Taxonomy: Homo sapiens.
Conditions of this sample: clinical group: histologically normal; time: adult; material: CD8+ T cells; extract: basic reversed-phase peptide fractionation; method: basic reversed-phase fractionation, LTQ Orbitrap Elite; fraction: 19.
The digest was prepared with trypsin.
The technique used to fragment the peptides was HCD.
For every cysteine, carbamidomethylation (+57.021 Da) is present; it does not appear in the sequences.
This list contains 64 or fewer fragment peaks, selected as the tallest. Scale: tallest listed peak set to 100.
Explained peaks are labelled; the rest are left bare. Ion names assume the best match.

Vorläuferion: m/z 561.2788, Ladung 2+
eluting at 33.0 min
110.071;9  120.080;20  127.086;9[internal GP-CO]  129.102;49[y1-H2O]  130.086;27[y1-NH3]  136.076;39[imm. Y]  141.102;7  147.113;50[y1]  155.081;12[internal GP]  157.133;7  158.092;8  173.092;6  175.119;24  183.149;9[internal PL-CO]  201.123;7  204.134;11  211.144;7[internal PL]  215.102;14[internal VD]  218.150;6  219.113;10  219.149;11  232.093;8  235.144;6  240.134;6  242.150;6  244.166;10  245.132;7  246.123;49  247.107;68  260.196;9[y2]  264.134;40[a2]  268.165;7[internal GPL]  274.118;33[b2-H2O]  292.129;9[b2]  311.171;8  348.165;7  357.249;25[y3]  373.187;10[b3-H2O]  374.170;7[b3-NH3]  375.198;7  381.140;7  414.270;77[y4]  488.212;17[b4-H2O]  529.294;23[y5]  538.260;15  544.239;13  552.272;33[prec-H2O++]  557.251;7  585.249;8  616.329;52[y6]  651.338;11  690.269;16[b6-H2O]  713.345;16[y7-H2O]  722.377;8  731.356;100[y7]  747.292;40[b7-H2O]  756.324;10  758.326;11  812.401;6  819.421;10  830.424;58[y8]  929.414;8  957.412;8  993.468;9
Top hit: QYVDSDGPLK
P(correct): 99%
Modified residues: none | Mass error: +2.7 ppm | Explained intensity: 64% | Cleavages seen: 8 of 9 | Taxon: Homo sapiens | Measured neutral mass: 1120.543 Da | Residues the ladder does not order: Q1-Y2